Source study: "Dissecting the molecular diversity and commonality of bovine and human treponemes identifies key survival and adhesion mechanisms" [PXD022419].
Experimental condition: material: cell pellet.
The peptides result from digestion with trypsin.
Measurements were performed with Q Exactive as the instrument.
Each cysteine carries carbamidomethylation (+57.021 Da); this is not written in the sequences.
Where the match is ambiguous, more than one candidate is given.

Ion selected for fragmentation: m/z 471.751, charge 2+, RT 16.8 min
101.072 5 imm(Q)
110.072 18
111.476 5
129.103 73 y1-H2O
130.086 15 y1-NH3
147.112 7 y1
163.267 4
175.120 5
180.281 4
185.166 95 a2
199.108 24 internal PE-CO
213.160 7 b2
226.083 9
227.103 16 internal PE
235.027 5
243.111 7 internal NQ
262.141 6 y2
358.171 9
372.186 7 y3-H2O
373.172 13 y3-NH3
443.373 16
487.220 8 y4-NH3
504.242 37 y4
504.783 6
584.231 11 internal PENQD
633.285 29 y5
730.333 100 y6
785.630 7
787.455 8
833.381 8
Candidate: VIPENQDK
Confidence: 0.99
Modified residues: none
Elemental formula: C40H67N11O15
Calculated monoisotopic mass: 941.4818 Da
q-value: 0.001
Source protein: Beta sliding clamp (dnaN, A0A0B7GV75)
Protein positions: 247-254